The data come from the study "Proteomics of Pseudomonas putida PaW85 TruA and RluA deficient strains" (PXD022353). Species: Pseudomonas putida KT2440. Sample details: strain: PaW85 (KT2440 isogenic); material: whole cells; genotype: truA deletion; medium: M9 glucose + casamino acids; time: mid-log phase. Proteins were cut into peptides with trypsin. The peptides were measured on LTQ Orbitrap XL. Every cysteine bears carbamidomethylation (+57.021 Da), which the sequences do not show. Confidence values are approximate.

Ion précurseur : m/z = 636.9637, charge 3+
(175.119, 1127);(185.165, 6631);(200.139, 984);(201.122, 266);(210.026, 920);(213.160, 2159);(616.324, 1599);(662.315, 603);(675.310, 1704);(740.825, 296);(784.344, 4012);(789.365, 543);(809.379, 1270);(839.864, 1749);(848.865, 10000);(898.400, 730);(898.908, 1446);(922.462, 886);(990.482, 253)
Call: LVESMTQMDEIDRGER
Confidence: probable, 90%
Modifications: none
Elemental formula: C76H129N23O30S2
Calculated monoisotopic mass: 1907.8717 Da
Precursor error: -1.3 ppm
Explained intensity: 80%
Cleavages seen: 6 of 15
Order taken from the database: T6-E15
Assignments:
ion	m/z
y(14)^2	848.865
a(2)	185.165
y(13)^2	784.344
b(2)	213.160
y(14)-18^2	839.864
y(11)^2	675.310
y(15)^2 M+1	898.908
y(1)	175.119
y(15)^2	898.400
y(12)^2	740.825